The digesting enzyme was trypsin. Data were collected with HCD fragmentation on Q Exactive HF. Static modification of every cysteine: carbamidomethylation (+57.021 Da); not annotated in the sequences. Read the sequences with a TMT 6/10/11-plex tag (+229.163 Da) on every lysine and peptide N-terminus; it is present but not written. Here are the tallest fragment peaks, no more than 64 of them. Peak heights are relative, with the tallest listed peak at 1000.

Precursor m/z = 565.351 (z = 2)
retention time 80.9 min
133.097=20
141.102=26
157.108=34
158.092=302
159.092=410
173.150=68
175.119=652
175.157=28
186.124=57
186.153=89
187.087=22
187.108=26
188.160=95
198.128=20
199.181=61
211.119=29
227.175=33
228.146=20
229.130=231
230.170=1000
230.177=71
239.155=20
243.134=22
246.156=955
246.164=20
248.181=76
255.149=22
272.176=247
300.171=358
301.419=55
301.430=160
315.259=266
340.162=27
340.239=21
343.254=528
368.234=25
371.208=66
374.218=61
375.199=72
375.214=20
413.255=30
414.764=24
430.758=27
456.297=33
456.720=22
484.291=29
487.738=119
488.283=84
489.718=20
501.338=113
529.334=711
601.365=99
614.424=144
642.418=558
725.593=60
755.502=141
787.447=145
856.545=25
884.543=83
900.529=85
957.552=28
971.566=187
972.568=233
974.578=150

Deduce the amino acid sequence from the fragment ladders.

At charge 2+, a precursor m/z of 565.351 gives a neutral mass of 1128.687 Da.

The y ions, taken from the C-terminus, build up from water plus a proton (19.018):
y1 175.119: +156.101 = R
y2 246.156: +71.037 = A
y3 375.199: +129.043 = E
y4 488.283: +113.084 = L/I
y5 601.365: +113.082 = L/I
y6 787.447: +186.082 = W
MH+ exceeds the last y ion by 342.25, corresponding to L/I with the terminal +229.16

The b-ion series, read from the N-terminus, with a start of 1.007 (one proton):
b1 343.254: +342.247 = L/I with the terminal +229.16
b2 529.334: +186.080 = W
b3 642.418: +113.084 = L/I
b4 755.502: +113.084 = L/I
b5 884.543: +129.041 = E
Between the last b ion and the whole peptide (MH+ - H2O): 227.14 = perhaps A + R, or L/I + N, or Q + V (order unknown)

Matched to LWIIEAR, 1128.686 Da calc. Note that the steps do not separate L from I.

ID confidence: near certain
Matched peaks:
230.170  tag ion
246.156  y2
529.334  b2
175.119  y1
642.418  b3
343.254  b1
159.092  immonium W
300.171  internal WI
158.092  y1-NH3
315.259  a1
272.176  internal WI-CO
229.130  y2-NH3
787.447  y6
614.424  a3
755.502  b4
501.338  a2
601.365  y5
488.283  y4
884.543  b5
375.199  y3
199.181  internal II-CO
157.108  y1-H2O
227.175  internal II
413.255  internal WII
856.545  a5
243.134  internal IE
228.146  y2-H2O